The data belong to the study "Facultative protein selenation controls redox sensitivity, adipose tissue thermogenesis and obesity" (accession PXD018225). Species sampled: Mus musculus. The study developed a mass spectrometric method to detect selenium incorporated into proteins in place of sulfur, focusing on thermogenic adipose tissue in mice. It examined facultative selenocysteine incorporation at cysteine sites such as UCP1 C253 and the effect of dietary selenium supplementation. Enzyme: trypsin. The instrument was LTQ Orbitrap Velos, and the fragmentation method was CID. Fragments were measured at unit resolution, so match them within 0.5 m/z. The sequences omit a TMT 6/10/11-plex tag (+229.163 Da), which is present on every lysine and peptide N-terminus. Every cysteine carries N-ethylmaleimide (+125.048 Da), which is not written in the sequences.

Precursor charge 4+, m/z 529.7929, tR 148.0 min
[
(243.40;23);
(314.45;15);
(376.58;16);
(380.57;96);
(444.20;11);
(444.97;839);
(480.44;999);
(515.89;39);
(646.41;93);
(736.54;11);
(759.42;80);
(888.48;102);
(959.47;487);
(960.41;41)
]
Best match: ADMVIEAVFEDLGVK plus a sodium ion in place of a proton (+21.982 Da), site not determined [40%]
Annotation: 480.44 -> b7++ | 444.97 -> b6++ | 959.47 -> b7 | 888.48 -> b6 | 380.57 -> y5++ or b5++ | 646.41 -> b4 | 759.42 -> b5 | 960.41 -> b7 M+1